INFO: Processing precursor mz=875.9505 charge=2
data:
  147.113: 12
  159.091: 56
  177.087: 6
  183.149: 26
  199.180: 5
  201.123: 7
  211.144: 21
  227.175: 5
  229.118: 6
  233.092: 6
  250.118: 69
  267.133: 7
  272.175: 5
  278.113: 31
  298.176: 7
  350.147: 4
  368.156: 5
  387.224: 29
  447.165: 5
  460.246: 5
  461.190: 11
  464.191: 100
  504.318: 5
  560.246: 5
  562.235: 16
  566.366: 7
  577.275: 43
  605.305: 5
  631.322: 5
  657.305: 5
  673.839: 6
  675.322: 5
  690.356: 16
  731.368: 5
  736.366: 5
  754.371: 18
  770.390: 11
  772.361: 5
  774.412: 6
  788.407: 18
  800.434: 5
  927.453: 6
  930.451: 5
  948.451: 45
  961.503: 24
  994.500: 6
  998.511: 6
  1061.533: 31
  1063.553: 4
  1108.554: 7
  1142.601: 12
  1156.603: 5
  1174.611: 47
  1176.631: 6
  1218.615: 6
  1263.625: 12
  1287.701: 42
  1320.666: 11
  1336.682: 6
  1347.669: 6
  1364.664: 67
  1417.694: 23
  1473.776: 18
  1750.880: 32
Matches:
1. NYWLLIGHHETPLSA 0.99
Modified residues: none; Formula: C82H119N21O22; Mass error: +1.5 ppm; Matched intensity: 76%; Cleavages seen: 10 of 14; Protein: Serine/threonine-protein kinase/endoribonuclease IRE1 (ERN1, O75460); Position in protein: 357-371; Specificity: one end was not made by the enzyme
Matched peaks: y2 at 177.087; y4 at 387.224; y7 at 754.371; y9 at 948.451; y10 at 1061.533; y11 at 1174.611; y12 at 1287.701; y13 at 1473.776; b2 at 278.113; b3 at 464.191; b4 at 577.275; b5 at 690.356; b10 at 1263.625; b11 at 1364.664; b12^2 at 731.368; y7-18 at 736.366; y9-18 at 930.451; y11-18 at 1156.603; b3-17 at 447.165; b4-17 at 560.246; b11-18^2 at 673.839; a2 at 250.118; a11 at 1336.682; prec at 1750.880; internal PL-28 at 183.149; internal LL-28 at 199.180; internal LS at 201.123; internal PL at 211.144; internal LL at 227.175; internal PLS at 298.176; internal YW at 350.147; internal HET at 368.156; internal GHHE at 461.190; immonium W at 159.091

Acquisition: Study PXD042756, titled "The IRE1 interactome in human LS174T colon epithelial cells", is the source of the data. Sample: Homo sapiens. Doxycycline-induced IRE1-FLAG pulldown with anti-FLAG on streptavidin beads, on-bead trypsin digestion, Q Exactive Orbitrap LC-MS, label-free quantification. Recorded for this sample: strain: LS174T; material: colon epithelial cell line. The proteins had been digested by trypsin. Tandem mass spectra were obtained on Q Exactive. Fragments with a clear isotope pattern were recalculated as singly charged ions.